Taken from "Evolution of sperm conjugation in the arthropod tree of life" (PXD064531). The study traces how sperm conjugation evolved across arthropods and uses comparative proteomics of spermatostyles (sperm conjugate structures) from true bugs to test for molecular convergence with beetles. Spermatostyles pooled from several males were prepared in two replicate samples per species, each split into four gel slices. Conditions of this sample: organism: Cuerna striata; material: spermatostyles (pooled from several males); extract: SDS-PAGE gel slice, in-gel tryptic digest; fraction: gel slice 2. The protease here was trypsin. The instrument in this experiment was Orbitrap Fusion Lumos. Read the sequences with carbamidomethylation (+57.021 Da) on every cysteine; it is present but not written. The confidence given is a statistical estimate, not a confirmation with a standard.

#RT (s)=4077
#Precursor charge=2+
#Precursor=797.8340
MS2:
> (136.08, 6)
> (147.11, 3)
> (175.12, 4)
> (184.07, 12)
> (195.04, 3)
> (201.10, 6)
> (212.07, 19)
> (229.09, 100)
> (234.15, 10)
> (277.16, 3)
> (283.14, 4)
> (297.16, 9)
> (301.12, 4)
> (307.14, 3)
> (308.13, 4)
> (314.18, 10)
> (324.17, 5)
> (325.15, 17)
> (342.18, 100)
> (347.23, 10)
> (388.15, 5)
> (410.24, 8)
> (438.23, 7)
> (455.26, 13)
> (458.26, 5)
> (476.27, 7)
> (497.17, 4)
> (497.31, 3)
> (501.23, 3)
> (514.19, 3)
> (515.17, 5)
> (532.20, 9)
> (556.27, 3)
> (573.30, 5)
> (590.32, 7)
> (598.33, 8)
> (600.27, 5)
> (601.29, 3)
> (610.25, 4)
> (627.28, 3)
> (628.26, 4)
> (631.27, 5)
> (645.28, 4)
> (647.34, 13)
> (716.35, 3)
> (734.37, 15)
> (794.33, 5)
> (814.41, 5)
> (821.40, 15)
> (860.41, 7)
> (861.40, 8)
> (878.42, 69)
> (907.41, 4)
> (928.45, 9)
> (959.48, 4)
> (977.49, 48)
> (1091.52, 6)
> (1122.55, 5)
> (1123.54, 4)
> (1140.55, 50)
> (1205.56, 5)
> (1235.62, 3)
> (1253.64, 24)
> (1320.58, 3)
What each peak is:
mz,ion
928.45,y7
598.33,y4
136.08,imm Y
1091.52,y8
814.41,y6
1205.56,y9
175.12,y1
1320.58,y10
Peptide: CNDNYNTDFIYR
Reliability: very likely, 90%
Mods: only the fixed ones | Elemental formula: C68H95N19O24S | Monoisotopic mass: 1593.6518 Da | Precursor error: +1.0 ppm | Precursor neutral mass: 1593.653 Da | Order not shown by the fragments: C1-N2, T7-D8, F9-Y11
Looks chimeric with: NNLLYVGSSGNELSK, charge 2, m/z 797.91; its peaks: y1 147.11, b2 229.09, y2 234.15, b3 342.18, y3 347.23, b4 455.26, y4 476.27, y5 590.32, y6 647.34, y7 734.37, y8 821.40, y9 878.42, y10 977.49, y11 1140.55, y12 1253.64